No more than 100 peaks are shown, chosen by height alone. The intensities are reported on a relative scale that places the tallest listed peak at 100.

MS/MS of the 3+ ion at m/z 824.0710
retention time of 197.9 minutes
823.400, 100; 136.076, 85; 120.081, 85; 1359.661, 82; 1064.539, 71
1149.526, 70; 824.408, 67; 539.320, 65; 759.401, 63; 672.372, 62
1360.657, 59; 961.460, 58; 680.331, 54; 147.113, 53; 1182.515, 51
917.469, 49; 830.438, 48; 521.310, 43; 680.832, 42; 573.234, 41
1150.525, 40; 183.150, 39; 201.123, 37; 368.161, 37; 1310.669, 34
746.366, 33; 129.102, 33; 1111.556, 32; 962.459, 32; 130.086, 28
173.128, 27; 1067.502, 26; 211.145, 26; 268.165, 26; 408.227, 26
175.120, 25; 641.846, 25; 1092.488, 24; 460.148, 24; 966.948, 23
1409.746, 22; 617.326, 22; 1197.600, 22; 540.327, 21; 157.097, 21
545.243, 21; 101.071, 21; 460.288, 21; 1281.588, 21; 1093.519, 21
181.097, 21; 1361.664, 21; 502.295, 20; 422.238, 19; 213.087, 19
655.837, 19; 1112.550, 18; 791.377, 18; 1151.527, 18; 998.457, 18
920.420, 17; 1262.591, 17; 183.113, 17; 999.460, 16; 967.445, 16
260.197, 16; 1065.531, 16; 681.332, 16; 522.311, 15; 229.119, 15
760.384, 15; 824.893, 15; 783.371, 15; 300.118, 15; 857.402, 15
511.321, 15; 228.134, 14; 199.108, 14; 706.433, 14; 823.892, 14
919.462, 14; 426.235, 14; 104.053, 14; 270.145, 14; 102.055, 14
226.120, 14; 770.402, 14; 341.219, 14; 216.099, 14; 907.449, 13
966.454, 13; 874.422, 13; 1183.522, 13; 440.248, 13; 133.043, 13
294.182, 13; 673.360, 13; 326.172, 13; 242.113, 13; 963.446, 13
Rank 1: VGAPTIPDSC(cam)LPLGMSQEDNQLK (99%)
Modified residues: carbamidomethylation on C10 | Elemental formula: C104H172N28O37S2 | Calculated monoisotopic mass: 2469.1880 Da | Error: +1.3 ppm | Matched intensity: 48% | Cleavages seen: 16 of 22 | From protein: Polyribonucleotide 5'-hydroxyl-kinase Clp1 (CLP1, Q92989) | Taxon: Homo sapiens | Order taken from the database: V1-G2, P4-T5, P7-C10, N20-Q21
Fragment ions: 101.07 is imm. Q; 102.06 is imm. E; 104.05 is imm. M; 129.10 is a2; 130.09 is y1-17; 133.04 is imm. C(cam); 147.11 is y1; 157.10 is b2; 226.12 is int. GAP; 228.13 is b3; 260.20 is y2; 268.17 is int. PLG; 270.15 is int. APT; 300.12 is int. PDS; 326.17 is int. IPD; 408.23 is b5-18; 426.24 is b5; 460.15 is int. PDSC(cam); 502.30 is y4; 511.32 is a6; 521.31 is b6-18; 522.31 is b6-18 M+1; 539.32 is b6; 540.33 is b6 M+1; 573.23 is int. PDSC(cam)L; 617.33 is y5; 680.33 is y12^2; 680.83 is y12^2 M+1; 681.33 is y12^2 M+2; 746.37 is y6; 857.40 is y7-17; 874.42 is y7; 961.46 is y8; 962.46 is y8 M+1; 966.45 is y17^2; 966.95 is y17^2 M+1; 967.45 is y17^2 M+2; 998.46 is b10; 999.46 is b10 M+1; 1092.49 is y9; 1093.52 is b11-18; 1111.56 is b11; 1112.55 is b11 M+1; 1149.53 is y10; 1150.53 is y10 M+1; 1151.53 is y10 M+2; 1262.59 is y11; 1359.66 is y12; 1360.66 is y12 M+1; 1361.66 is y12 M+2

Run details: Sampled organism(s): Homo sapiens. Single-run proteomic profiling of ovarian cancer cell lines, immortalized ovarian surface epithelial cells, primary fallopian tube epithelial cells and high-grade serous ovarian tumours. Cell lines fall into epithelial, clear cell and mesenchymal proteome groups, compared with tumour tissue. Experimental condition: material: cell line; strain: A2780. Proteins were digested with trypsin. Peptides were fragmented with HCD.